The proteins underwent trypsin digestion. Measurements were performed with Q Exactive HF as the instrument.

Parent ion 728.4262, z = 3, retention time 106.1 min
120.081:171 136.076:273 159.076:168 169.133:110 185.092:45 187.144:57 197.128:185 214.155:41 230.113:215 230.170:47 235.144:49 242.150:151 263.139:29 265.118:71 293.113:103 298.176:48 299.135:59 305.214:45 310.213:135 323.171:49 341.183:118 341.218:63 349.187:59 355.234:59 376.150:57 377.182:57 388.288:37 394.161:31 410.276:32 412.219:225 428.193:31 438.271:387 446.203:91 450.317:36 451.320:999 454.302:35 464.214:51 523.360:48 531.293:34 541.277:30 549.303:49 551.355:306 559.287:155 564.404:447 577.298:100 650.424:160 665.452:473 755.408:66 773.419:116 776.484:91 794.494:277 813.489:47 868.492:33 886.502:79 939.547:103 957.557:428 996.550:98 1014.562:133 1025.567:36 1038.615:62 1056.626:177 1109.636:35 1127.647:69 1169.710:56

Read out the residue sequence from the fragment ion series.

Taking the precursor at m/z 728.4262 with its charge of 3+, we get a neutral mass of 2182.257 Da.

Reading the y ions from the C-terminus, with water plus a proton (19.018) as the start:
y1 451.320: +432.302 = K(+304.21)
y2 564.404: +113.084 = L/I
y3 665.452: +101.048 = T
y4 794.494: +129.042 = E
y5 957.557: +163.063 = Y
y6 1056.626: +99.069 = V
y7 1169.710: +113.084 = L/I
Taking the last y ion from MH+ leaves 1013.55 = a gap of unknown composition

b-ion ladder, read starting at the N-terminus, from a single proton (1.007):
b2 159.076: +158.069 = maybe A + S, or G + T; order not shown
b3 230.113: +71.037 = A
b4 377.182: +147.069 = F
b5 464.214: +87.032 = S
b6 577.298: +113.084 = L/I
b8 773.419: +196.121 = maybe P + V; order not shown
b9 886.502: +113.083 = L/I
b10 1014.562: +128.060 = Q
b11 1127.647: +113.085 = L/I

These steps get as far as [gap 158.069]AFSL[gap 196.121]LQLVYETLK[TMTpro], leaving the gaps open. L = Leu or Ile.

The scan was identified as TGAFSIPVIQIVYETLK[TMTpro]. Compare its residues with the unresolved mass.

158.069 Da is TG, whose residues add up to 158.069.
196.121 Da is PV, whose residues add up to 196.121.
The whole peptide comes to 2182.257 Da, against 2182.257 measured.

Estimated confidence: 0.99
Marked peaks: 451.320 is y1+, 564.404 is y2+, 665.452 is y3+, 794.494 is y4+, 957.557 is y5+, 1056.626 is y6+, 1169.710 is y7+, 159.076 is b2+, 230.113 is b3+, 377.182 is b4+, 464.214 is b5+, 577.298 is b6+, 773.419 is b8+, 886.502 is b9+, 1014.562 is b10+, 1127.647 is b11+, 776.484 is y4-H2O+, 939.547 is y5-H2O+, 1038.615 is y6-H2O+, 446.203 is b5-H2O+, 559.287 is b6-H2O+, 755.408 is b8-H2O+, 868.492 is b9-H2O+, 996.550 is b10-H2O+, 1109.636 is b11-H2O+, 349.187 is a4+, 549.303 is a6+, 169.133 is int. PV-CO, 197.128 is int. PV, 214.155 is int. IQ-CO, 235.144 is int. VY-CO, 242.150 is int. IQ, 263.139 is int. VY, 265.118 is int. YE-CO, 293.113 is int. YE, 298.176 is int. SIP, 310.213 is int. IPV, 341.218 is int. VIQ, 355.234 is int. IQI, 376.150 is int. YET-H2O, 394.161 is int. YET, 438.271 is int. PVIQ, 454.302 is int. VIQI, 551.355 is int. PVIQI, 650.424 is int. PVIQIV, 120.081 is immonium F, 136.076 is immonium Y, 305.214 is intact tag